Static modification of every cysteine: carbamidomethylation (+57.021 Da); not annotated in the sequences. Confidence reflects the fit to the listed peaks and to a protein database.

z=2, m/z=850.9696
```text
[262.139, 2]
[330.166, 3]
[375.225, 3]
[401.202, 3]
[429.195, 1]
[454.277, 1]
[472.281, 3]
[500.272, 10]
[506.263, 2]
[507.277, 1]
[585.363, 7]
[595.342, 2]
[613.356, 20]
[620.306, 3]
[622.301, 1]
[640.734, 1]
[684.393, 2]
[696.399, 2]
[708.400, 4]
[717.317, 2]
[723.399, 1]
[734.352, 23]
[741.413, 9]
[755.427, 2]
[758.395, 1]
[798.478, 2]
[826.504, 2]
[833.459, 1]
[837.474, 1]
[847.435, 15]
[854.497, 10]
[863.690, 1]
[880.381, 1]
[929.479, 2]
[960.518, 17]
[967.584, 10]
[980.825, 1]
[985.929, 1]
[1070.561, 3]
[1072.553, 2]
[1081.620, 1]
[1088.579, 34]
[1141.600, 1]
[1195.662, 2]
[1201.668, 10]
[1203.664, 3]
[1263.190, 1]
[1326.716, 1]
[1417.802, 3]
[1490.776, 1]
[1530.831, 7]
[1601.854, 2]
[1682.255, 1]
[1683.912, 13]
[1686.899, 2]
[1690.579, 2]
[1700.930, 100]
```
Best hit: VADK(hib)IQLINNMLDK
Confidence in the match: 90%
Elemental formula: C74H129N19O24S | Monoisotopic mass: 1699.9179 Da | Explained intensity: 86% | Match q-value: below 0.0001 | Organism: Mus musculus
Annotation:
mz,ion
262.139,y2
330.166,internal DK(hib)
375.225,y3
401.202,internal ADK(hib)
472.281,a4
500.272,b4
506.263,y4
585.363,a5
595.342,b5-18
613.356,b5
620.306,y5
708.400,y11^2
717.317,y6-17
723.399,b6-18
734.352,y6
741.413,b6
826.504,a7
837.474,b7-17
847.435,y7
854.497,b7
960.518,y8
967.584,b8
1070.561,y9-18
1081.620,b9
1088.579,y9
1195.662,b10
1201.668,y10
1326.716,b11
1530.831,y12
1601.854,y13
1700.930,precursor

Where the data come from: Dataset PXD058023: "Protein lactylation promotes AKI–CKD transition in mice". Biological source: Mus musculus. Conditions of this sample: material: kidney. Peptides were produced with trypsin as the protease. The mass spectrometer was timsTOF Pro. These are deconvoluted peaks, so an ion of higher charge, the precursor included, can appear at its 1+ m/z.